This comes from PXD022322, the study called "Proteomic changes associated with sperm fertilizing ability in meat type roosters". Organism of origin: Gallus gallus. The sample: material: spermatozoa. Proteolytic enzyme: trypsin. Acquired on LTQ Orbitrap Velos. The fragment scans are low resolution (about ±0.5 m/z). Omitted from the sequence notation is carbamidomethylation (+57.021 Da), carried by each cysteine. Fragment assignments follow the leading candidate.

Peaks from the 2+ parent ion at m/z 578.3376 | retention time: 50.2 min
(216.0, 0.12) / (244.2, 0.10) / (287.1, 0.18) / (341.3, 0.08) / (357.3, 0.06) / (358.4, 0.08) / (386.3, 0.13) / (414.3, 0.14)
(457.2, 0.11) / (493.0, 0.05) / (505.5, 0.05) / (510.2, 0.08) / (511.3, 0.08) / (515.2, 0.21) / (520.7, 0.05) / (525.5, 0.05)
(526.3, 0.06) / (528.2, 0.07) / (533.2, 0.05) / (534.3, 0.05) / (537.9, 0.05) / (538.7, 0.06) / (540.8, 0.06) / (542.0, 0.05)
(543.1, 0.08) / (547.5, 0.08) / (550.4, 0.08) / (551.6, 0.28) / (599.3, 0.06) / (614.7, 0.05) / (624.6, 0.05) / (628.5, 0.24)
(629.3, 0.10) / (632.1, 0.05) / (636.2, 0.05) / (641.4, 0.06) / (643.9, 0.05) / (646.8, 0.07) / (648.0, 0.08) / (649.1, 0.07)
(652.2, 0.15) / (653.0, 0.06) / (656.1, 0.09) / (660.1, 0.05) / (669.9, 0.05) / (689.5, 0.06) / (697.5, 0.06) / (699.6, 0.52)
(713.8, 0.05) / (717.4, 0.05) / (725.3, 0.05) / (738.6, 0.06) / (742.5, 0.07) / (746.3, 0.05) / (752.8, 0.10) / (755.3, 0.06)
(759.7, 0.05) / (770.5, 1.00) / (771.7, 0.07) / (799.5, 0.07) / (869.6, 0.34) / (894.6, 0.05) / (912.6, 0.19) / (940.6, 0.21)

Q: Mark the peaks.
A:
ion	m/z
y2 +PK	244.2
y3 +L	357.3
y4 +G	414.3
y6 +IT	628.5
y7 +A	699.6
y8 +A	770.5
y9 +V	869.6
y10 +A	940.6
b2 +TN	216.0
b3 +A	287.1
b4 +V	386.3
b5 +A	457.2
b7 +AI	641.4
b8 +T	742.5
b9 +G	799.5
b10 +L	912.6
b6-NH3	511.3
b10-H2O	894.6
y6 M+1	629.3
y8 M+1	771.7

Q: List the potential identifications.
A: TNAVAAITGLPK, probability 99%

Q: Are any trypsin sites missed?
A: It has none.

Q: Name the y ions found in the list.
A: y2, y3, y4, y6, y7, y8, y9 and y10.

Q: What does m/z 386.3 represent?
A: It is b4 at m/z 386.3: the first 4 residues (TNAV), charge 1+.